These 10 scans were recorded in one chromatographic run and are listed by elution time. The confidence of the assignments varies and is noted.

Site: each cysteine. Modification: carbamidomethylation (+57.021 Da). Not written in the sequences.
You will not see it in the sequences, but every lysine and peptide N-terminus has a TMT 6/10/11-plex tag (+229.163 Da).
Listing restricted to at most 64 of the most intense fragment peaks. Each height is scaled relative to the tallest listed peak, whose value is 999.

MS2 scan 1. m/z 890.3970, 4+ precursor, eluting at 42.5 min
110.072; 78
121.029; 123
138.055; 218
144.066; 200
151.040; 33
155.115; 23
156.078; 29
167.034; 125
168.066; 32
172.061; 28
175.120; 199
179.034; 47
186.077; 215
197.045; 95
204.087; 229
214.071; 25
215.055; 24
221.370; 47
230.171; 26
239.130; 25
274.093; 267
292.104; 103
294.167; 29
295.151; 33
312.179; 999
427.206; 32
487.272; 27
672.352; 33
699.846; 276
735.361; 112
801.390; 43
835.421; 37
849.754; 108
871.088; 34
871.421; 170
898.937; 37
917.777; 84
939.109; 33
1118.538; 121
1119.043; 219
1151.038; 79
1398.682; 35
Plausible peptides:
1. GAEGQPREQTDAPETM(ox)LQDHR plus O-linked sugar of composition HexNAc1Hex1NeuAc2 (+947.323 Da), site not determined (0.90)
Measured neutral mass: 3557.559 Da
Peak assignments: imm(H) = 110.072, HexNAc fragment oxonium = 138.055, HexNAc fragment oxonium = 144.066, HexNAc-2H2O oxonium = 168.066, y1 = 175.120, HexNAc-H2O oxonium = 186.077, HexNAc oxonium = 204.087, tag ion = 230.171, NeuAc-H2O oxonium = 274.093, NeuAc oxonium = 292.104, y2-18 = 294.167, y2-17 = 295.151, y2 = 312.179, y3 = 427.206, b3 = 487.272, b5 = 672.352, b11^2 = 699.846, b12^2 = 735.361, Y0^3 = 871.088, b15^2 = 898.937, b11 = 1398.682

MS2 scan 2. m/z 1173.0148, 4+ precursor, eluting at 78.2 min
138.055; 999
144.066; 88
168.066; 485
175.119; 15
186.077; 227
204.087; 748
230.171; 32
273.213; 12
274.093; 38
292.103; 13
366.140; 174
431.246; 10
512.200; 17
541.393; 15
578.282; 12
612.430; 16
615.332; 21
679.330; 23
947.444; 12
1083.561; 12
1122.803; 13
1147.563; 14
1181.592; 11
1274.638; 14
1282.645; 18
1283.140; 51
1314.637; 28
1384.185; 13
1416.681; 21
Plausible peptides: unknown
Measured neutral mass: 4688.030 Da

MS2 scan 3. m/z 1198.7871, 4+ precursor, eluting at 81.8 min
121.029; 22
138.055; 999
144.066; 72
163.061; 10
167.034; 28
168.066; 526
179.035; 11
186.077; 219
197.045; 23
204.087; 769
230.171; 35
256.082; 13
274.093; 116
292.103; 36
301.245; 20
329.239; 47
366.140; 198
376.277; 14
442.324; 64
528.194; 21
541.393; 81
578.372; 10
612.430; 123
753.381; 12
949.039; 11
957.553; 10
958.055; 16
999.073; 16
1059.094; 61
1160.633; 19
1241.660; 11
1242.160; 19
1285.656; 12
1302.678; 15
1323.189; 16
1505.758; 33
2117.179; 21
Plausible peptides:
1. VLVAPPSEEANTTK, glycosylated (about 2878 Da of glycan, composition uncertain) (0.90)
Measured neutral mass: 4791.119 Da
Peak assignments: HexNAc fragment oxonium = 138.055, HexNAc fragment oxonium = 144.066, HexNAc-2H2O oxonium = 168.066, HexNAc-H2O oxonium = 186.077, HexNAc oxonium = 204.087, tag ion = 230.171, NeuAc-H2O oxonium = 274.093, NeuAc oxonium = 292.103, a1 = 301.245, b1 = 329.239, HexHexNAc oxonium = 366.140, y1 = 376.277, b2 = 442.324, Hex2HexNAc oxonium = 528.194, b3 = 541.393, y3 = 578.372, b4 = 612.430, Y0^2 = 957.553, Y0^2 iso1 = 958.055, Y1^2 = 1059.094, Y2^2 = 1160.633, Y3^2 = 1241.660, Y3^2 iso1 = 1242.160, y10-17 = 1285.656, y10 = 1302.678, Y1 = 2117.179

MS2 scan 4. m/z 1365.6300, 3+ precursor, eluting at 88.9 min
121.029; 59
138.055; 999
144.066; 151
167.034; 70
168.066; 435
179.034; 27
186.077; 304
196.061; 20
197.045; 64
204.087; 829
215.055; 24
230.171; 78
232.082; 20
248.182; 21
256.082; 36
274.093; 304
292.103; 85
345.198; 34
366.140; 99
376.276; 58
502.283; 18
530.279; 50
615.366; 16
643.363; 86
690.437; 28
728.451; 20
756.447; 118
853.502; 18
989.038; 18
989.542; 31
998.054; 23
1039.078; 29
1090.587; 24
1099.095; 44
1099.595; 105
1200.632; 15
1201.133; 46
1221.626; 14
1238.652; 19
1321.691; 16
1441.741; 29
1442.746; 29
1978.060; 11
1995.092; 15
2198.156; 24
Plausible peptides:
1. DGQLLPSSNYSNIK, glycosylated (about 2101 Da of glycan, composition uncertain) (0.90)
Measured neutral mass: 4093.868 Da
Peak assignments: HexNAc fragment oxonium = 138.055, HexNAc fragment oxonium = 144.066, HexNAc-2H2O oxonium = 168.066, HexNAc-H2O oxonium = 186.077, HexNAc oxonium = 204.087, tag ion = 230.171, NeuAc-H2O oxonium = 274.093, NeuAc oxonium = 292.103, b1 = 345.198, HexHexNAc oxonium = 366.140, y1 = 376.276, a3 = 502.283, b3 = 530.279, a4 = 615.366, b4 = 643.363, y4 = 690.437, a5 = 728.451, b5 = 756.447, b6 = 853.502, Y1^2 = 1099.095, Y1^2 iso1 = 1099.595, Y2^2 = 1200.632, y9-17 = 1221.626, y9 = 1238.652

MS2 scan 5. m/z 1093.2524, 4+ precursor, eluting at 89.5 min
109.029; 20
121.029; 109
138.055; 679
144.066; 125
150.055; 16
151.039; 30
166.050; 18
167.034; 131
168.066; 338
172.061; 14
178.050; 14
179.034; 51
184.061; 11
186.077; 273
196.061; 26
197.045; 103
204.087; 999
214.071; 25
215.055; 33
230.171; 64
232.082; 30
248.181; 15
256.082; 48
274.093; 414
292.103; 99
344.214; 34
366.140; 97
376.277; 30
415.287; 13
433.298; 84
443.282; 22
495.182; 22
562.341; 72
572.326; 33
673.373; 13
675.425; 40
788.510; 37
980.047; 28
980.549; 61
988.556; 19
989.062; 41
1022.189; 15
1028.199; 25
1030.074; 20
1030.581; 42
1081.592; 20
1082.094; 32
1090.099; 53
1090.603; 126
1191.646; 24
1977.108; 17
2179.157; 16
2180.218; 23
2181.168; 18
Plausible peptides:
1. NVETNNSTVLIEGK, glycosylated (about 2394 Da of glycan, composition uncertain) (0.90)
Measured neutral mass: 4368.980 Da
Peak assignments: HexNAc fragment oxonium = 138.055, HexNAc fragment oxonium = 144.066, HexNAc-2H2O oxonium = 168.066, HexNAc-H2O oxonium = 186.077, HexNAc oxonium = 204.087, tag ion = 230.171, b1 = 344.214, HexHexNAc oxonium = 366.140, y1 = 376.277, a2 = 415.287, y2 = 433.298, b2 = 443.282, y3 = 562.341, b3 = 572.326, b4 = 673.373, y4 = 675.425, y5 = 788.510, Y0^2 = 988.556, Y0^2 iso1 = 989.062, Y1^2 = 1090.099, Y1^2 iso1 = 1090.603, Y2^2 = 1191.646

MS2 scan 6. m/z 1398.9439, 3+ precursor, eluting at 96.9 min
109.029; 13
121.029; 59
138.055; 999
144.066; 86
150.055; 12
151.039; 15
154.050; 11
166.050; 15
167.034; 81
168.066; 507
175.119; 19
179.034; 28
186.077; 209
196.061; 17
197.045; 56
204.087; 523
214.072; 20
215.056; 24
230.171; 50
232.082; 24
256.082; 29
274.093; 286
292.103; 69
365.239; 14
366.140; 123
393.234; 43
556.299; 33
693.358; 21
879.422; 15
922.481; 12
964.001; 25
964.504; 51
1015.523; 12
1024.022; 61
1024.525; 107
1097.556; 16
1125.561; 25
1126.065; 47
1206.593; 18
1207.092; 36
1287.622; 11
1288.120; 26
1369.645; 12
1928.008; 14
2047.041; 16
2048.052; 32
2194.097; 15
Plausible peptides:
1. YYHGELSYLNVTR carrying about 2351 Da of N-glycan of unsettled composition (0.90)
Measured neutral mass: 4193.810 Da
Peak assignments: HexNAc fragment oxonium = 138.055, HexNAc fragment oxonium = 144.066, HexNAc-2H2O oxonium = 168.066, y1 = 175.119, HexNAc-H2O oxonium = 186.077, HexNAc oxonium = 204.087, tag ion = 230.171, NeuAc-H2O oxonium = 274.093, NeuAc oxonium = 292.103, a1 = 365.239, HexHexNAc oxonium = 366.140, b1 = 393.234, b2 = 556.299, b3 = 693.358, b5 = 879.422, Y0^2 = 922.481, Y1^2 = 1024.022, Y1^2 iso1 = 1024.525, Y2^2 = 1125.561, Y2^2 iso1 = 1126.065, Y3^2 = 1206.593, Y3^2 iso1 = 1207.092, Y4^2 = 1287.622, Y4^2 iso1 = 1288.120, Y1 = 2047.041, Y1 iso1 = 2048.052

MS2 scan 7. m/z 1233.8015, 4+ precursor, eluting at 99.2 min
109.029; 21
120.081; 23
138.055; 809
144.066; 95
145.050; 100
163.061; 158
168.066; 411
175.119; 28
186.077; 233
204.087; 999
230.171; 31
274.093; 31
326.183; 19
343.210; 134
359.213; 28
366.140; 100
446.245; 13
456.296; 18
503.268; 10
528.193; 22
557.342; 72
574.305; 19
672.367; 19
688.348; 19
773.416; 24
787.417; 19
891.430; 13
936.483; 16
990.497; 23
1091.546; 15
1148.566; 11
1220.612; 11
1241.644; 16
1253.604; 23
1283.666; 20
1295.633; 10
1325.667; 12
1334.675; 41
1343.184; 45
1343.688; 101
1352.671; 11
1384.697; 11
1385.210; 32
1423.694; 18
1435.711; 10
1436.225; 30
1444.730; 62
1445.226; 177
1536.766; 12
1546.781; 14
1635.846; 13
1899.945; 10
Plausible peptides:
1. ESGANVTGFQLVNYTDTIPAR with an N-glycan of about 2450 Da, composition not settled (0.90)
Measured neutral mass: 4931.177 Da
Peak assignments: imm(F) = 120.081, HexNAc fragment oxonium = 138.055, HexNAc fragment oxonium = 144.066, HexNAc-2H2O oxonium = 168.066, y1 = 175.119, HexNAc-H2O oxonium = 186.077, HexNAc oxonium = 204.087, tag ion = 230.171, NeuAc-H2O oxonium = 274.093, y3-17 = 326.183, y3 = 343.210, b1 = 359.213, HexHexNAc oxonium = 366.140, b2 = 446.245, y4 = 456.296, b3 = 503.268, Hex2HexNAc oxonium = 528.193, y5 = 557.342, b4 = 574.305, y6 = 672.367, b5 = 688.348, y7 = 773.416, b6 = 787.417, y8 = 936.483, b10 = 1220.612, Y0^2 = 1241.644, Y1^2 = 1343.184, Y1^2 iso1 = 1343.688, Y2^2 = 1444.730, Y2^2 iso1 = 1445.226

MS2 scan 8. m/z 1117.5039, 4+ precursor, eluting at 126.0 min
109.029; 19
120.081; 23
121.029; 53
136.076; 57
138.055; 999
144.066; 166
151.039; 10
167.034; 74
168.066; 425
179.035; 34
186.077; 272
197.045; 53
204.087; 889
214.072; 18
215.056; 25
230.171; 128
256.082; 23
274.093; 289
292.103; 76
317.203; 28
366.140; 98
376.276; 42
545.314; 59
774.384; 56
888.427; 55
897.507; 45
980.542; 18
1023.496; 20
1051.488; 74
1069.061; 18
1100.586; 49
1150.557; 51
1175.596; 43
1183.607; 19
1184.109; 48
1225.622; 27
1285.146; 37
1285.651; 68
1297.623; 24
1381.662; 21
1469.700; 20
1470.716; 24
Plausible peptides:
1. SLDNDNYVFTAPYFNK, glycosylated (about 2101 Da of glycan, composition uncertain) (0.90)
Measured neutral mass: 4465.986 Da
Peak assignments: imm(F) = 120.081, imm(Y) = 136.076, HexNAc fragment oxonium = 138.055, HexNAc fragment oxonium = 144.066, HexNAc-2H2O oxonium = 168.066, HexNAc-H2O oxonium = 186.077, HexNAc oxonium = 204.087, tag ion = 230.171, NeuAc-H2O oxonium = 274.093, NeuAc oxonium = 292.103, b1 = 317.203, HexHexNAc oxonium = 366.140, y1 = 376.276, b3 = 545.314, b5 = 774.384, b6 = 888.427, y5 = 897.507, a7 = 1023.496, b7 = 1051.488, b8 = 1150.557, Y0^2 = 1183.607, Y0^2 iso1 = 1184.109, Y1^2 = 1285.146, Y1^2 iso1 = 1285.651, b9 = 1297.623, b11 = 1469.700, b11 iso1 = 1470.716

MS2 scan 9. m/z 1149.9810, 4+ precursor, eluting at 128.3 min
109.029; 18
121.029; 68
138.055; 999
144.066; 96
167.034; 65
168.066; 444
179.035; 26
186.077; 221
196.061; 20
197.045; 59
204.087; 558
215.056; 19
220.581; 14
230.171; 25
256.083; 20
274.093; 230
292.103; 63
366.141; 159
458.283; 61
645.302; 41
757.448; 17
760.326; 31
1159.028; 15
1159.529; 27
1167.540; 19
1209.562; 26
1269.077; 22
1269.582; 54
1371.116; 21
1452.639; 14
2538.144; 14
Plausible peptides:
1. LDWLGNCSGLNDDSYGYR with an N-glycan of about 2263 Da, composition not settled (0.90)
Measured neutral mass: 4595.895 Da
Peak assignments: HexNAc fragment oxonium = 138.055, HexNAc fragment oxonium = 144.066, HexNAc-2H2O oxonium = 168.066, HexNAc-H2O oxonium = 186.077, HexNAc oxonium = 204.087, tag ion = 230.171, NeuAc-H2O oxonium = 274.093, NeuAc oxonium = 292.103, HexHexNAc oxonium = 366.141, b2 = 458.283, y5 = 645.302, b4 = 757.448, y6 = 760.326, Y0^2 = 1167.540, Y1^2 = 1269.077, Y1^2 iso1 = 1269.582

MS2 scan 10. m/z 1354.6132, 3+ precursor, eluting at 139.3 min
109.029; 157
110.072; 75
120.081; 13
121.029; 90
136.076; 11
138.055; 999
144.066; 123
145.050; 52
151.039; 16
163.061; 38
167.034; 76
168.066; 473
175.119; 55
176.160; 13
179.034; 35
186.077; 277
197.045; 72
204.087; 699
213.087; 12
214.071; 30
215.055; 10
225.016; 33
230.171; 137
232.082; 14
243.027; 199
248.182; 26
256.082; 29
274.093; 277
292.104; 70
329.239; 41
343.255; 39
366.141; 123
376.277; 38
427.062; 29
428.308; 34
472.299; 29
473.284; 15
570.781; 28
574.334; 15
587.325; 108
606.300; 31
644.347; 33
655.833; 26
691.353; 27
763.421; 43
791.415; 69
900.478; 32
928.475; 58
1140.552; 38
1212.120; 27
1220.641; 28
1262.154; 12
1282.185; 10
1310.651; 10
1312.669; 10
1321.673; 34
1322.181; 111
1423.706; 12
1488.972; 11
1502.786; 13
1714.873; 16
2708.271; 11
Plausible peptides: unknown
Measured neutral mass: 4060.818 Da

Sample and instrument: Derived from Mus musculus. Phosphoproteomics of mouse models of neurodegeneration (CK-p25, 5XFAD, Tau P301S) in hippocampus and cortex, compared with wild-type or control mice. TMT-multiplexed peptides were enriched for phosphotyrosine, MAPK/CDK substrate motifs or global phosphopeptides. Sample conditions: method: TMT labelled, phosphopeptide enrichment, LC-MS/MS. Proteins were digested with trypsin. Fragmentation by HCD.